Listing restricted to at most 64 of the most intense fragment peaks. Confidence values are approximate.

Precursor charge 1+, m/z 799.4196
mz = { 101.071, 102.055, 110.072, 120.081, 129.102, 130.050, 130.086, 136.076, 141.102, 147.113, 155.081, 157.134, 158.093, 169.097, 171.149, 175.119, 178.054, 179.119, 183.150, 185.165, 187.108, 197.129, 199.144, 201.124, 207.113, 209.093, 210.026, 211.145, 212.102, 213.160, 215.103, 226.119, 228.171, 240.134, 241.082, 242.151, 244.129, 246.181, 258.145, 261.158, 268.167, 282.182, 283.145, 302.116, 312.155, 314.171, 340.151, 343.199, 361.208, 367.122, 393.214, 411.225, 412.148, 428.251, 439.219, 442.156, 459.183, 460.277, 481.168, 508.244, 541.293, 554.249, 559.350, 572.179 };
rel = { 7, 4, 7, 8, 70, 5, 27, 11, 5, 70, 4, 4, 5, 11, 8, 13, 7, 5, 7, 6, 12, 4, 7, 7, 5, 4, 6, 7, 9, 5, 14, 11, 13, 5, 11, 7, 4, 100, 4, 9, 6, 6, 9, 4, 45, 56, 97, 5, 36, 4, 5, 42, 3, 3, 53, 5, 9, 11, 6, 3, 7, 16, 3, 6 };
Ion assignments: y2 at 246.181, b3 at 340.151, y1-H2O at 129.102, y1 at 147.113, internal-VVD at 314.171, b4 at 439.219, a3 at 312.155, a4 at 411.225, y3 at 361.208, b5 at 554.249, internal-VD at 215.103, y2-H2O at 228.171, internal-VD-CO at 187.108, b2 at 241.082, y4 at 460.277, internal-VV-CO at 171.149, immonium Q at 101.071, internal-VV at 199.144, y3-H2O at 343.199, immonium E at 102.055, y5 at 559.350
Putative peptide: [-17.0265]-QEVVDVK - 99%
Molecular formula: C35H58N8O13
Theoretical neutral mass: 798.4123 Da
Explained intensity: 70%
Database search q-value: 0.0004
Observed mass: 798.412 Da
Order taken from the database: Q1-E2

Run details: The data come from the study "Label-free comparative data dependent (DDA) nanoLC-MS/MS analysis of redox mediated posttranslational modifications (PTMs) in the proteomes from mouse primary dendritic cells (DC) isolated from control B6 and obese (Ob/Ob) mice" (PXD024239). The origin of the sample is Mus musculus. The proteins underwent trypsin digestion. MS/MS acquired on Q Exactive HF.